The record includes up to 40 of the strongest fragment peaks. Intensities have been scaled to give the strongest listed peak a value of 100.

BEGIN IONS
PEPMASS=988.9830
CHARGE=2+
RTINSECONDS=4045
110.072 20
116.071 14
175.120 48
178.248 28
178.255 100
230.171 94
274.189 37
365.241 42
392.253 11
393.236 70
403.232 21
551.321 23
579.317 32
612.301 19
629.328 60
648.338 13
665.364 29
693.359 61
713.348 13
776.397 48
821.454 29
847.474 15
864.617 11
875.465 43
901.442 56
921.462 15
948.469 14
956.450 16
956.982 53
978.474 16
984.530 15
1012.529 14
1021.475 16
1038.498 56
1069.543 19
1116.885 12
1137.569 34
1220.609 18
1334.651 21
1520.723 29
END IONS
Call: [TMT6plex]-YWNM[Oxidation]VHGNTPEEVR
Probability correct: 0.99
Elemental formula: C84[13C]4H130N23[15N]O26S
Monoisotopic mass: 1975.9413 Da
Explained intensity: 77%
From protein: NADPH-dependent FMN reductase (Dhaf_2588, B8FVA6)
Location: 151-164
Neutral mass: 1975.951 Da
Stretches of unproven order: G7-T9, P10-E11
Fragment ions:
| m/z | ion |
|---|---|
| 110.072 | imm H |
| 175.120 | y1 |
| 230.171 | intact tag |
| 274.189 | y2 |
| 365.241 | a1 |
| 393.236 | b1 |
| 403.232 | y3 |
| 551.321 | a2 |
| 579.317 | b2 |
| 612.301 | y5-NH3 |
| 629.328 | y5 |
| 665.364 | a3 |
| 693.359 | b3 |
| 713.348 | y6-NH3 |
| 776.397 | b4-CH4SO |
| 875.465 | b5-CH4SO |
| 901.442 | y8 |
| 921.462 | b5-H2O |
| 956.982 | precursor-CH4SO 2+ |
| 1012.529 | b6-CH4SO |
| 1021.475 | y9-NH3 |
| 1038.498 | y9 |
| 1069.543 | b7-CH4SO |
| 1137.569 | y10 |
| 1220.609 | y11-CH4SO |
| 1334.651 | y12-CH4SO |
| 1520.723 | y13-CH4SO |

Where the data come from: The biological source of the sample is Desulfitobacterium hafniense DCB-2. Sample details: strain: DCB-2; material: cells; extract: OFF-Gel peptide fraction; fraction: 05. Cleavage enzyme: trypsin. The mass spectrometer used was Orbitrap Fusion Lumos, with HCD as the fragmentation method.